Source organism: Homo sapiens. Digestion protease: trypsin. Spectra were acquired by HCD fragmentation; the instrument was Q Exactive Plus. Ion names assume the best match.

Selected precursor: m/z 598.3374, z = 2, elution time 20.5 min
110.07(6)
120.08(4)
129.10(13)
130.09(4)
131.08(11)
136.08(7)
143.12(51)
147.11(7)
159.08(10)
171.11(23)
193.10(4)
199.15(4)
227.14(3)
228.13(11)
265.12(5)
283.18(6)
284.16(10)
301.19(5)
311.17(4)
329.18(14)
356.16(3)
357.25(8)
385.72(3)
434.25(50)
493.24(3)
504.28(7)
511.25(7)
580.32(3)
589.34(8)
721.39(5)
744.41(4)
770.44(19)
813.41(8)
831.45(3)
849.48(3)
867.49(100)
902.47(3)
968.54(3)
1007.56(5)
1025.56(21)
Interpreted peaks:
- 147.11: y1 +K
- 357.25: y3 +PI
- 770.44: y7
- 385.72: y7++
- 867.49: y8 +P
- 434.25: y8++
- 968.54: y9 +T
- 1025.56: y10 +G
- 171.11: b2 +GI
- 228.13: b3 +G
- 329.18: b4 +T
- 129.10: y1-H2O
- 130.09: y1-NH3
- 849.48: y8-H2O
- 1007.56: y10-H2O
- 504.28: y10-H2O++
- 311.17: b4-H2O
- 143.12: a2
- 301.19: a4
- 589.34: precursor-H2O++
- 131.08: internal GT-CO
- 159.08: internal GT
- 511.25: internal PPNTT
Proposed sequence: GIGTPPNTTPIK (confidence 99%)
Modified residues: none
Molecular formula: C53H90N14O17
Mass error: -0.5 ppm
From protein: Histone-lysine N-methyltransferase NSD2 (NSD2, O96028)
Protein's organism: Homo sapiens